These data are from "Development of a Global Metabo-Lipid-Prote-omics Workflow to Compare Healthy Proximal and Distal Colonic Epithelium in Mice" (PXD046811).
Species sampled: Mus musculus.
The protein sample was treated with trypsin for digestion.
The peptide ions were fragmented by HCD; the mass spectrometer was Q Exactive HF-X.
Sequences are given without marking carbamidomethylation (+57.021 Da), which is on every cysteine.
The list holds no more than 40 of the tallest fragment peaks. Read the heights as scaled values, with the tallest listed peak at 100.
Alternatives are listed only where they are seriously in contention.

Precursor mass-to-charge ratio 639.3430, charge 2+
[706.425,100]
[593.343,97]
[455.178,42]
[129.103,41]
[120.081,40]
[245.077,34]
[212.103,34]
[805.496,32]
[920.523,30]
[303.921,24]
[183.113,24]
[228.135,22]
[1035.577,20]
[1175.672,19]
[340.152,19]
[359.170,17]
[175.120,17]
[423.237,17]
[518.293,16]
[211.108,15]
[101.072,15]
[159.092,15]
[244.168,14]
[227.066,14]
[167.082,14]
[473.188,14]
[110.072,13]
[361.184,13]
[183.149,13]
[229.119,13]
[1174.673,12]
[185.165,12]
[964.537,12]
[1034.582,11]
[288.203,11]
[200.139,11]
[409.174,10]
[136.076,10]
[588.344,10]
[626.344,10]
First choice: EDLDVLGLTFR
Chance of being right: 0.99
Modified residues: none; Elemental formula: C57H92N14O19; Precursor error: +4.0 ppm; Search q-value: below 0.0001; Protein's organism: Mus musculus; Precursor neutral mass: 1276.671 Da
Ion assignments:
706.43	y6
593.34	y5
455.18	b4-H2O
120.08	Imm-F
245.08	b2
805.50	y7
920.52	y8
340.15	b3-H2O
175.12	y1
423.24	y3
227.07	b2-H2O
473.19	b4
229.12	int(DL)